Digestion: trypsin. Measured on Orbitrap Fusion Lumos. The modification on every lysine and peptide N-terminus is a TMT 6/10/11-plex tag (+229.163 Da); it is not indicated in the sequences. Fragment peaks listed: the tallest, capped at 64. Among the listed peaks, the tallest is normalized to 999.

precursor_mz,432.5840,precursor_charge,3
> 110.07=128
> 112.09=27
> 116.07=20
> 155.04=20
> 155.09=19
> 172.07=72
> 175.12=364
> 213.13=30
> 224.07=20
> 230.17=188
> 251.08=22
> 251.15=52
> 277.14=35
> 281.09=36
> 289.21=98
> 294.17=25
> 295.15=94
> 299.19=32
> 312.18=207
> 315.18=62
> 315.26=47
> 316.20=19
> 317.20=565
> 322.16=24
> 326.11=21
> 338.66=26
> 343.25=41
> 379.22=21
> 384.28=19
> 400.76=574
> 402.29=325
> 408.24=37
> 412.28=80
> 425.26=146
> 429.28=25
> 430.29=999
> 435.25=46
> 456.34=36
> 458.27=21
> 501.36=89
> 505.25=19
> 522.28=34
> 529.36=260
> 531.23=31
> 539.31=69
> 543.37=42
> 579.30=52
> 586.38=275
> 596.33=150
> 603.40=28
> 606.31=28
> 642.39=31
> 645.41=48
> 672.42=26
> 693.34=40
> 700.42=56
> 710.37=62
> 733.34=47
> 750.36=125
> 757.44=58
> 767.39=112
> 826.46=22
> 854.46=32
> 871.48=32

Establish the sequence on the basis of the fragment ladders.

Precursor m/z 432.5840 at 3+ works out to 1294.730 Da neutral mass.

The y-ion series, read from the C-terminus, with a start of 19.018 (water plus a proton):
y1 175.12: +156.10 = R
y2 312.18: +137.06 = H
y3 425.26: +113.08 = L/I
y4 539.31: +114.05 = N
y5 596.33: +57.02 = G
y6 710.37: +114.04 = N
y7 767.39: +57.02 = G
Step from the last y ion to MH+: 528.35 = an unassigned stretch

The b ions, taken from the N-terminus, build up from a proton (1.007):
b1 317.20: +316.19 = S with the terminal +229.16
b2 430.29: +113.09 = L/I
b3 529.36: +99.07 = V
b4 586.38: +57.02 = G
b5 700.42: +114.04 = N
b6 757.44: +57.02 = G
b7 871.48: +114.04 = N
The gap from the last b ion to the whole peptide (MH+, less water) is 406.25, which corresponds to an unassigned stretch

Matched peptide: SLVGNGNLHR. Calculated mass: 1294.731 Da. Caveat: nothing in these steps tells L from I.

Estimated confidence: 99%
Matched peaks: immonium H 110.07, immonium R-NH3 112.09, internal-GN 172.07, y1 175.12, y3 2+ 213.13, whole tag 230.17, internal-LH 251.15, a1 289.21, y2-H2O 294.17, y2-NH3 295.15, y2 312.18, b1 317.20, a2 402.29, y3-NH3 408.24, b2-H2O 412.28, y3 425.26, b2 430.29, a3 501.36, y4-NH3 522.28, b3 529.36, y4 539.31, y5-NH3 579.30, b4 586.38, y5 596.33, a5 672.42, y6-NH3 693.34, b5 700.42, y6 710.37, y7-NH3 750.36, b6 757.44, y7 767.39, b7-NH3 854.46, b7 871.48